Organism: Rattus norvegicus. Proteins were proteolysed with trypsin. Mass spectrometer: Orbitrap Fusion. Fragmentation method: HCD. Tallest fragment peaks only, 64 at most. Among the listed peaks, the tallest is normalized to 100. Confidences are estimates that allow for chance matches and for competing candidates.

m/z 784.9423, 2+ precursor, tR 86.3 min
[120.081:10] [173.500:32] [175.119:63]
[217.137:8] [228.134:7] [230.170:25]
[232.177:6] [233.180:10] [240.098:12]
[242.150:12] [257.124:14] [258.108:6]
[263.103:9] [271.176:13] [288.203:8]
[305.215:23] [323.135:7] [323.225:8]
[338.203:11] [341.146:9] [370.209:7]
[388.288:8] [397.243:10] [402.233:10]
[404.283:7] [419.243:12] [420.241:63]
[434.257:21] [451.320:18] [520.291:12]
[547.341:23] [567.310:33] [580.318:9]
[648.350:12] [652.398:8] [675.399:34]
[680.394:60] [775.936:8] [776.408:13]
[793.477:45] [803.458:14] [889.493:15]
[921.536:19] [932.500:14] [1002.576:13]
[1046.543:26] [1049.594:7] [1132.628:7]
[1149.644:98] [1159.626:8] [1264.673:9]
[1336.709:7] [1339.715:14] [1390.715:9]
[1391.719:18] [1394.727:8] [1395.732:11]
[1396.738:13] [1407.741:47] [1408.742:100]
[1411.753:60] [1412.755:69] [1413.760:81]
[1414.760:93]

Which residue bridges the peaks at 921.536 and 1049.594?
The gap equals 128.058 and corresponds to glutamine (Q), which has a residue mass of 128.059.

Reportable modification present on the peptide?
Yes, as follows: a TMTpro tag on the N-terminus.

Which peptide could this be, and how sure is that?
[+304.2071]-DFLLQQTMLR, probability 99%

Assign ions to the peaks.
m/z 175.119: y1 +R
m/z 288.203: y2 +L
m/z 419.243: y3 +M
m/z 520.291: y4 +T
m/z 648.350: y5 +Q
m/z 776.408: y6 +Q
m/z 889.493: y7 +L
m/z 1002.576: y8 +L
m/z 1149.644: y9 +F
m/z 420.241: b1 +[+304.2071]-D
m/z 567.310: b2 +F
m/z 680.394: b3 +L
m/z 793.477: b4 +L
m/z 921.536: b5 +Q
m/z 1049.594: b6 +Q
m/z 271.176: y2-NH3
m/z 1132.628: b7-H2O
m/z 652.398: a3
m/z 775.936: p-H2O++
m/z 370.209: internal-LQQ
m/z 120.081: immonium F
m/z 305.215: tag ion

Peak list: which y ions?
y1, y2, y3, y4, y5, y6, y7, y8 and y9.

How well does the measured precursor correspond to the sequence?
By calculation the m/z is 784.9431, which means an error of -1.0 ppm.